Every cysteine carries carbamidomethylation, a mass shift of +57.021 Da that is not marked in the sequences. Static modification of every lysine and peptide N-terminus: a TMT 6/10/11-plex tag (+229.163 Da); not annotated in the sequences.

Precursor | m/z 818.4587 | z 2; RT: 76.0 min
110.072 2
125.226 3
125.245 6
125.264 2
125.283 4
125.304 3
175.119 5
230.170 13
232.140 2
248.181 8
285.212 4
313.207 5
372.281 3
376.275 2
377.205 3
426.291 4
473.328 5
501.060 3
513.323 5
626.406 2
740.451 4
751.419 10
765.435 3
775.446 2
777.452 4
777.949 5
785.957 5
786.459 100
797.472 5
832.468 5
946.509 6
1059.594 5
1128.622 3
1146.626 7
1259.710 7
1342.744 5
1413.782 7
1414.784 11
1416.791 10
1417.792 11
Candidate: M[+15.9949]LSLNGPFSIVGR
ID confidence: confident
Formula: C70[13C]4H123N18[15N]O20S
Theoretical neutral mass: 1634.9017 Da
Precursor error: +0.7 ppm
Bond coverage: 8 of 12
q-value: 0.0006
Protein: Superoxide dismutase [Cu-Zn] (sod1, A0A8C4ZL50)
Location: 104-116
Protein's organism: Gadus morhua
Order not fixed by the main ion series: P7-V11
Peak labels: 175.119 [y1] | 232.140 [y2] | 775.446 [y7] | 832.468 [y8] | 946.509 [y9] | 1059.594 [y10] | 1146.626 [y11] | 1259.710 [y12] | 377.205 [b1] | 1128.622 [y11-18] | 426.291 [b2-64] | 513.323 [b3-64] | 626.406 [b4-64] | 740.451 [b5-64] | 797.472 [b6-64] | 786.459 [parent-64(2+)] | 230.170 [cleaved tag]

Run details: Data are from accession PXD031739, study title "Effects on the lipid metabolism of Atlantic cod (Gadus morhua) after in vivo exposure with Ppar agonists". Organism(s): Gadus morhua. Sample conditions: material: liver. Protease used: trypsin. Setup: Q Exactive, HCD.